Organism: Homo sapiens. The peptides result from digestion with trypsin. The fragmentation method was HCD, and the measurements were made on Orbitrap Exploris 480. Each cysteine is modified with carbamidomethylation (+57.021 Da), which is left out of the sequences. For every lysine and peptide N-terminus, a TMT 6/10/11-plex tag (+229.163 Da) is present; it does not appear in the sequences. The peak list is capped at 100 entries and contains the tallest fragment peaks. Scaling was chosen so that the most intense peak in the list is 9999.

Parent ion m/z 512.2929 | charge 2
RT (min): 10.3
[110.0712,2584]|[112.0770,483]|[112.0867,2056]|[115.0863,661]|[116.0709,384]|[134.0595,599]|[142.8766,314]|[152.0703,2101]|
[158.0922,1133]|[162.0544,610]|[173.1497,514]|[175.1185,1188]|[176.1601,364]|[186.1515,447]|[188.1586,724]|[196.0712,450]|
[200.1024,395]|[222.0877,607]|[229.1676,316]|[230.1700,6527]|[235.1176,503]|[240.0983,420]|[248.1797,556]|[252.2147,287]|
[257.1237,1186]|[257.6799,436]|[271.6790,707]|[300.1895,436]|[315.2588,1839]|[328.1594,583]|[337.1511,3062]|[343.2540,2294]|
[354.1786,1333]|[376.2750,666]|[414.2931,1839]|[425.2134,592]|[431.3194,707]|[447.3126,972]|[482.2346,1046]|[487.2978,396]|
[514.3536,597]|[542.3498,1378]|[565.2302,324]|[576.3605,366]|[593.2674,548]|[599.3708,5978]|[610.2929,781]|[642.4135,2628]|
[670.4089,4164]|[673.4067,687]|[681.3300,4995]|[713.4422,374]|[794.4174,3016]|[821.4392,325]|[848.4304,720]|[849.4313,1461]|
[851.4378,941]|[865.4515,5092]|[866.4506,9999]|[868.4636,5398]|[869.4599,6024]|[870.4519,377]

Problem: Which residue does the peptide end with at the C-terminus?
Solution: Arginine (R)

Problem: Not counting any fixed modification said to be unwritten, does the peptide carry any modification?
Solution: No, none to report.

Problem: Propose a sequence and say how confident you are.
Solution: LAQYSGR
Est. probability: 85%
Not ruled out: none close

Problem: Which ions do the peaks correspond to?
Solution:
175.12  y1
482.23  y4
610.29  y5
681.33  y6
343.25  b1
414.29  b2
542.35  b3
158.09  y1-NH3
593.27  y5-NH3
315.26  a1
514.35  a3
112.09  imm(R-NH3)
230.17  cleaved tag

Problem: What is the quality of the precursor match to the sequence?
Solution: The theoretical m/z is 512.2929, which gives an error of +0.1 ppm.

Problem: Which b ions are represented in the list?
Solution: b1, b2 and b3.